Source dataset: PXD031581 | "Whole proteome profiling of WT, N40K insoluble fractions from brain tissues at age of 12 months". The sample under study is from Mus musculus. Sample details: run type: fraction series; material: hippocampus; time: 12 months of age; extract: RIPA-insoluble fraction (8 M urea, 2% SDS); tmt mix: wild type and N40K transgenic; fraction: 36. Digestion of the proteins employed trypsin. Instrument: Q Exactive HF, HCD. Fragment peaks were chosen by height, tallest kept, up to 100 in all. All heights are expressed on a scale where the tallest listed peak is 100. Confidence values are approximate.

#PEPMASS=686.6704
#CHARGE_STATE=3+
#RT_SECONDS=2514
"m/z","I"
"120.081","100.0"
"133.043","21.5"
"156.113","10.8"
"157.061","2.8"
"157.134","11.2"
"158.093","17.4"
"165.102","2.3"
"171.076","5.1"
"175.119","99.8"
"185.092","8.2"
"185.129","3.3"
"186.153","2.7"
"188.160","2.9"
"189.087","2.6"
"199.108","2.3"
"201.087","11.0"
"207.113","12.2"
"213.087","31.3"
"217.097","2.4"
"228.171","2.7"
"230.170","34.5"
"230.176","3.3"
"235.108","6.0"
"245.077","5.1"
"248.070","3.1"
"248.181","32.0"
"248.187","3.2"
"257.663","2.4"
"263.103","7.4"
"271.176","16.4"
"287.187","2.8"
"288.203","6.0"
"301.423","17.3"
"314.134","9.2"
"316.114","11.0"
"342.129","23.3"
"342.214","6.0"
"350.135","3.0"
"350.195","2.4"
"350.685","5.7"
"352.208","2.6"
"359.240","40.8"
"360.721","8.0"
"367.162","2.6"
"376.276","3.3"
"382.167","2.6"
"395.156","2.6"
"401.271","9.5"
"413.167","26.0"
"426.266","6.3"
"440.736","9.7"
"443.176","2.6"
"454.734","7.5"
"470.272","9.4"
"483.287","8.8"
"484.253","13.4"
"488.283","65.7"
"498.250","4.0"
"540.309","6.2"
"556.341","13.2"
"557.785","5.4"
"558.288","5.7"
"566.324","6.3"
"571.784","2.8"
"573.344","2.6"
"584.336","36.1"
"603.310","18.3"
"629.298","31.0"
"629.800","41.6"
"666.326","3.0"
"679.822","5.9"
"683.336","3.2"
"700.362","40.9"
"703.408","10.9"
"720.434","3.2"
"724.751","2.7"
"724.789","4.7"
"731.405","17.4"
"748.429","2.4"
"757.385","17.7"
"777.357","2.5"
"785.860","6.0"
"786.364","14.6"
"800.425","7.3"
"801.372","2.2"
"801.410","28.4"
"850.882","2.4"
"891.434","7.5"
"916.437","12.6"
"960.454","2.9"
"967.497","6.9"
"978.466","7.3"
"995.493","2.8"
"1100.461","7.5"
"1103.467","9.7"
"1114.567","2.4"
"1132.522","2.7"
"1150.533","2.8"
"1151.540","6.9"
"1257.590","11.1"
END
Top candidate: [TMT6plex]-GRGTFC[Carbamidomethyl]SFDTPDEAIR
Posterior probability: 0.99
PTMs: a TMT 6/10/11-plex tag on the N-terminus and carbamidomethylation on C6 | Molecular formula: C85[13C]4H137N24[15N]O29S | Theoretical neutral mass: 2056.9839 Da | Mass error: +2.6 ppm | Intensity explained: 76% | Bonds covered: 11 of 15 | Protein match: 4-aminobutyrate aminotransferase, mitochondrial (Abat, P61922) | Location: 435-450 | Measured neutral mass: 2056.989 Da
Explained peaks:
y1 175.119
y2 288.203
y3 359.240
y4 488.283
y5 603.310
y6 700.362
y6(2+) 350.685
y7 801.410
y8 916.437
y10 1150.533
b5 748.429
b6(2+) 454.734
b7 995.493
b7(2+) 498.250
b8(2+) 571.784
b9 1257.590
b9(2+) 629.298
b10(2+) 679.822
b12(2+) 785.860
y1-NH3 158.093
y2-NH3 271.176
y3-NH3 342.214
y4-H2O 470.272
y6-NH3 683.336
y10-H2O 1132.522
b2-NH3 426.266
b3-NH3 483.287
b4-NH3 584.336
b5-NH3 731.405
b6-NH3 891.434
b7-NH3 978.466
a5 720.434
a7 967.497
internal AI-CO 157.134
internal PD-CO 185.092
internal AI 185.129
internal TP 199.108
internal EA 201.087
internal SF-CO 207.113
internal PD 213.087
internal SF-H2O 217.097
internal SF 235.108
internal DE 245.077
internal C[Carbamidomethyl]S 248.070
internal FD 263.103
internal DTP 314.134
internal DEA 316.114
internal PDE 342.129
internal SFD 350.135
internal PDEA 413.167
internal TPDE 443.176
imm F 120.081
imm C(cam) 133.043
cleaved tag 230.170
b9(2+) iso1 629.800